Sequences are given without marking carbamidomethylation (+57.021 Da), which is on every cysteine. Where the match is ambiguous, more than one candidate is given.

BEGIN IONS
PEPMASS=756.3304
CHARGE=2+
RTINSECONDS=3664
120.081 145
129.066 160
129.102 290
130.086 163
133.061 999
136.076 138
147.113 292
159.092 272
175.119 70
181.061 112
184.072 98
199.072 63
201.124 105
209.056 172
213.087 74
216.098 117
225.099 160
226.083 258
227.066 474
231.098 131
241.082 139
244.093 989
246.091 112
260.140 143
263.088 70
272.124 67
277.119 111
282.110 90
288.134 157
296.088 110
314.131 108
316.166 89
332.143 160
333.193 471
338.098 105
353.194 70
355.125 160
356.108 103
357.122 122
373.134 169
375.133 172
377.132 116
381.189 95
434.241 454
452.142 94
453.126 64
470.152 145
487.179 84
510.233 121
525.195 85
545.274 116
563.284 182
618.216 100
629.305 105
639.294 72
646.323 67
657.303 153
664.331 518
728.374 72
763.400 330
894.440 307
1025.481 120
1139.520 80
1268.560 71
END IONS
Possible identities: {"DQENMMVTETWK": 0.99}
Mods: none
Chemical formula: C63H98N16O23S2
Monoisotopic mass: 1510.6432 Da
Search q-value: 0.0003
From protein: Lipoprotein (TDE_1693, Q73M18)
Location: 203-214
Measured neutral mass: 1510.646 Da
Ions assigned:
- b(2), 244.09
- y(5), 664.33
- b(2)-NH3, 227.07
- y(2), 333.19
- y(3), 434.24
- y(6), 763.40
- y(7), 894.44
- y(1), 147.11
- y(1)-H2O, 129.10
- immonium W, 159.09
- b(2)-H2O, 226.08
- y(4), 563.28
- int ENM, 375.13
- b(3), 373.13
- y(1)-NH3, 130.09
- int TET, 332.14
- b(3)-H2O, 355.13
- int TW, 288.13
- b(4)-NH3, 470.15
- int TW-CO, 260.14
- int TE, 231.10
- int ENM-H2O, 357.12
- y(8), 1025.48
- a(2), 216.10
- y(4)-H2O, 545.27
- int NMM, 377.13
- int NM, 246.09
- int VT, 201.12
- b(3)-NH3, 356.11
- b(5), 618.22
- y(2)-NH3, 316.17
- b(4), 487.18
- y(9), 1139.52
- int TE-H2O, 213.09
- y(10), 1268.56
- int MM, 263.09
- y(5)-H2O, 646.32

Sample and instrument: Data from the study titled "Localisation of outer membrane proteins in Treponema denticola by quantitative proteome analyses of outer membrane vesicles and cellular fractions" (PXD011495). Derived from Treponema denticola ATCC 35405. Conditions of this sample: strain: ATCC 35405. The protease here was trypsin. Instrument: Q Exactive, HCD.